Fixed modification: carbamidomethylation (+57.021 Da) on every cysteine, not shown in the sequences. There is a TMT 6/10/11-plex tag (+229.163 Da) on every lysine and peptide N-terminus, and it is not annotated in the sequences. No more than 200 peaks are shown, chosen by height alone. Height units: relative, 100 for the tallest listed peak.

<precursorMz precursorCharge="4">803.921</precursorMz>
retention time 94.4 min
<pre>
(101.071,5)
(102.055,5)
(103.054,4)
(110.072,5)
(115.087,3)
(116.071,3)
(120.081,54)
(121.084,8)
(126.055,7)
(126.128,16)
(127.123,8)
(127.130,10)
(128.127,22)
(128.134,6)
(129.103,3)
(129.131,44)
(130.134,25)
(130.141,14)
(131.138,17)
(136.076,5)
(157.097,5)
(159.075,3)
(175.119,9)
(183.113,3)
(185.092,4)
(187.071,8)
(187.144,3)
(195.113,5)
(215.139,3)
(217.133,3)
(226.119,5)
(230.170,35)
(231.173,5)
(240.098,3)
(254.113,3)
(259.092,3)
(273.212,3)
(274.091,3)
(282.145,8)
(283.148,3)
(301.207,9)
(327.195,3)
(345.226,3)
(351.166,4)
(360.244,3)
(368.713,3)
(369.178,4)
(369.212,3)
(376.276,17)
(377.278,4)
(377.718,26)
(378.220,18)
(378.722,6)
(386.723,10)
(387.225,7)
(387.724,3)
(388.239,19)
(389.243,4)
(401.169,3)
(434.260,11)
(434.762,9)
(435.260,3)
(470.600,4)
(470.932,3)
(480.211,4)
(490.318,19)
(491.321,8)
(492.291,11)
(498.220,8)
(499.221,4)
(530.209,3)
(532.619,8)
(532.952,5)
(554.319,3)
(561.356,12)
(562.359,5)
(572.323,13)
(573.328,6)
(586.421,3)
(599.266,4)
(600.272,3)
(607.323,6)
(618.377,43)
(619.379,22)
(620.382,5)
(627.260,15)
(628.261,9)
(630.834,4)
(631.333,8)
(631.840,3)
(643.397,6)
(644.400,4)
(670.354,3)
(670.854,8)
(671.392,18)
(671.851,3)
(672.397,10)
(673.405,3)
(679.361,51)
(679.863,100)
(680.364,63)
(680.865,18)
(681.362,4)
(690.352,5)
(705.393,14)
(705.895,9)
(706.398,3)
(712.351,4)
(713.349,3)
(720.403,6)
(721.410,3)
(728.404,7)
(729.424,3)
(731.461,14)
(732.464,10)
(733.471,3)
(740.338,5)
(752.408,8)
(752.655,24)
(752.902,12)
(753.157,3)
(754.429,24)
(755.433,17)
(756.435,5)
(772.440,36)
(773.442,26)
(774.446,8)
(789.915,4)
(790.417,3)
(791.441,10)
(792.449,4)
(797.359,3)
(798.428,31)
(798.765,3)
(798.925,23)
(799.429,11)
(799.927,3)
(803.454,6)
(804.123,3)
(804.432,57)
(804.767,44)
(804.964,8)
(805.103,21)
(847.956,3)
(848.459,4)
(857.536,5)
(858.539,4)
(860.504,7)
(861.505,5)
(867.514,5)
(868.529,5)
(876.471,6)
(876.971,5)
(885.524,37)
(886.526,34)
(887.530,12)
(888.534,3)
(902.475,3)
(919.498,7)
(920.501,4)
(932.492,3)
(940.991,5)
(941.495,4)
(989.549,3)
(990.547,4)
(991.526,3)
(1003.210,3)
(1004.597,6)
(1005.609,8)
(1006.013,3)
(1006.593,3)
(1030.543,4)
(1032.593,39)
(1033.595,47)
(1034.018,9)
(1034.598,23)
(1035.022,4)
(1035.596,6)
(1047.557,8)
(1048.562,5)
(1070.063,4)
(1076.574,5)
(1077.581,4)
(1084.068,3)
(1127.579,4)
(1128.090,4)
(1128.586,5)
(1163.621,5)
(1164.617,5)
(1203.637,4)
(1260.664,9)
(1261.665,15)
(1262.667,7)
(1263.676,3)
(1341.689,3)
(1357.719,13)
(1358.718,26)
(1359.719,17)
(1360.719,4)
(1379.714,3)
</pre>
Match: RGSRPGAVGGAVDADVGEEGVQQALDFAVR
Certainty: 0.99
Modifications: only the fixed ones; Molecular formula: C133[13C]4H223N42[15N]O46; Monoisotopic mass: 3211.6537 Da; Intensity explained: 25%; Backbone bonds with an ion: 15 of 29; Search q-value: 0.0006; Observed mass: 3211.655 Da; Order not fixed by the main ion series: R1-D13, A14-D15, A28-V29
Interpreted peaks: {"175.12": "y1+", "345.23": "y3+", "492.29": "y4+", "607.32": "y5+", "720.40": "y6+", "791.44": "y7+", "919.50": "y8+", "1047.56": "y9+", "1203.64": "y11+", "705.39": "b13++", "470.60": "b13+++", "798.43": "b15++", "532.62": "b15+++", "847.96": "b16++", "876.47": "b17++", "940.99": "b18++", "1034.02": "b20++", "902.48": "y8-NH3+", "1030.54": "y9-NH3+", "554.32": "b10-NH3++", "789.92": "b15-NH3++", "932.49": "b18-NH3++", "101.07": "immonium Q", "102.06": "immonium E", "120.08": "immonium F", "230.17": "whole tag", "126.13": "reporter", "127.12": "reporter", "127.13": "reporter", "128.13": "reporter", "128.13": "reporter", "129.13": "reporter", "130.13": "reporter", "130.14": "reporter", "131.14": "reporter", "121.08": "immonium F iso1", "231.17": "whole tag iso1", "470.93": "b13+++ iso1", "532.95": "b15+++ iso1", "705.90": "b13++ iso1", "706.40": "b13++ iso2", "721.41": "y6+ iso1", "790.42": "b15-NH3++ iso1", "792.45": "y7+ iso1", "798.93": "b15++ iso1", "799.43": "b15++ iso2", "799.93": "b15++ iso3", "848.46": "b16++ iso1", "876.97": "b17++ iso1", "920.50": "y8+ iso1", "941.50": "b18++ iso1", "1048.56": "y9+ iso1"}

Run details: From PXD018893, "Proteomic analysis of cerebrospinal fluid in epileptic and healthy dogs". The sample material stems from Canis lupus familiaris. The sample: material: cerebrospinal fluid. enzyme=trypsin. Acquired on Q Exactive Plus.